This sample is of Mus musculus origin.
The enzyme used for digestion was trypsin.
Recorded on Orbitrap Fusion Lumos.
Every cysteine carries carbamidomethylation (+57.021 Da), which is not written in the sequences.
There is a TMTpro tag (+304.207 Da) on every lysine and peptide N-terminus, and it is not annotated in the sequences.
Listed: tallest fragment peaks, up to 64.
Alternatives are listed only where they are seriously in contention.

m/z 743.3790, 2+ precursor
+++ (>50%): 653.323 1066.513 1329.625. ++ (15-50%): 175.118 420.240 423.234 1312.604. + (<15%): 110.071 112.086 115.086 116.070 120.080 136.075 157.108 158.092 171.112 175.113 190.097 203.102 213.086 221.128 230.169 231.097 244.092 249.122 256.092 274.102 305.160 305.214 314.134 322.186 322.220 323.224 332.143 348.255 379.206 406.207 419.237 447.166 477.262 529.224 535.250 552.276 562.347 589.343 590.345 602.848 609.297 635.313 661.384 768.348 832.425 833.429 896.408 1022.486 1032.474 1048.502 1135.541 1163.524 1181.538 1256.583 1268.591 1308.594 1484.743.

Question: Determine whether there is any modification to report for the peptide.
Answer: Yes, it has deamidation on N1.

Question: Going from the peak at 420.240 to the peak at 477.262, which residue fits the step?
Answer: Subtraction gives 57.022, which matches the residue mass of glycine (G) (57.021).

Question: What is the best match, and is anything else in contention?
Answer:
1. N[Deamidated]GLAGDTETFR (prob. 0.99)

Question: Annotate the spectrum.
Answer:
| m/z | ion |
|---|---|
| 1066.51 | y(10) |
| 653.32 | y(5) |
| 175.12 | y(1) |
| 423.23 | y(3) |
| 420.24 | b(1) |
| 221.13 | int TF-CO |
| 120.08 | imm F |
| 833.43 | b(6) |
| 305.16 | y(2)-NH3 |
| 590.35 | b(3) |
| 1048.50 | y(10)-H2O |
| 231.10 | int TE |
| 249.12 | int TF |
| 158.09 | y(1)-NH3 |
| 406.21 | y(3)-NH3 |
| 305.21 | tag ion |
| 661.38 | b(4) |
| 896.41 | y(8) |
| 322.19 | y(2) |
| 552.28 | y(4) |
| 314.13 | int TET-H2O |
| 213.09 | int TE-H2O |
| 274.10 | int GDT |
| 768.35 | y(6) |
| 332.14 | int TET |
| 477.26 | b(2) |
| 112.09 | imm R-NH3 |
| 244.09 | int AGD |
| 535.25 | y(4)-NH3 |
| 256.09 | int GDT-H2O |
| 203.10 | int TE-CO |
| 635.31 | y(5)-H2O |
| 157.11 | y(1)-H2O |
| 171.11 | int GL |
| 562.35 | a(3) |

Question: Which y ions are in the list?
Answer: y1, y2, y3, y4, y5, y6, y8 and y10.